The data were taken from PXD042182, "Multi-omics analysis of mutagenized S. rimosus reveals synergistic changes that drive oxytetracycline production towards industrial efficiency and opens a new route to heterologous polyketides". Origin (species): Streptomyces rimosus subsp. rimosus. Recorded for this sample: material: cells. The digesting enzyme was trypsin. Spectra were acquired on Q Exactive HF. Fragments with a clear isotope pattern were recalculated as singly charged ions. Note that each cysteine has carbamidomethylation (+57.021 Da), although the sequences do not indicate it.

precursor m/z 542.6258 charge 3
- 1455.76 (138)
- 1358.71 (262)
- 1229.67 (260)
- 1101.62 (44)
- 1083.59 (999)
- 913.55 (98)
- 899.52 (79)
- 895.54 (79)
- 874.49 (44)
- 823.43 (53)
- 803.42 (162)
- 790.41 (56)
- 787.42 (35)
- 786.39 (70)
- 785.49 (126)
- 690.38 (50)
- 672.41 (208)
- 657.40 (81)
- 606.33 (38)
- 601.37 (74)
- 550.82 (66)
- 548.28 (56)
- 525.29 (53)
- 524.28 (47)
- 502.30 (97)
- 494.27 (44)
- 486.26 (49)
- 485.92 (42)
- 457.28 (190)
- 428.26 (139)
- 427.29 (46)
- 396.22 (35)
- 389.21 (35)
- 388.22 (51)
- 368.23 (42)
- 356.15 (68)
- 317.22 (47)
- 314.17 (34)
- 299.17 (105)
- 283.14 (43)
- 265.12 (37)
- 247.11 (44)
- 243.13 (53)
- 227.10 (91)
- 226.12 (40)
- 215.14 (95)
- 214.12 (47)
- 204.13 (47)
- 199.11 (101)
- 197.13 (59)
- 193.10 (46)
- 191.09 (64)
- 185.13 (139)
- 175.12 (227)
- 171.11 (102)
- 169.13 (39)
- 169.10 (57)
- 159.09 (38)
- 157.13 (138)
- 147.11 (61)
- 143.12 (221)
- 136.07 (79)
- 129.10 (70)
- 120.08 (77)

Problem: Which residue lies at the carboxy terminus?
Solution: R = arginine.

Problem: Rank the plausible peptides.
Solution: GLPEEIALPYDRPR
Reliability: 99%
Close rivals: none in contention

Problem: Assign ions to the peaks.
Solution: imm Y (136.07); a2 (143.12); internal-IA-CO (157.13); b2 (171.11); y1 (175.12); internal-IA (185.13); internal-PE-CO (199.11); internal-EI-CO (215.14); internal-PE (227.10); internal-EI (243.13); internal-EIA (314.17); internal-PEE (356.15); y12 3+ (485.92); y8 2+ (494.27); y4-H2O (525.29); y9 2+ (550.82); y10-H2O 2+ (606.33); y6-NH3 (786.39); y6 (803.42); y10 (1229.67); y11 (1358.71); y12 (1455.76)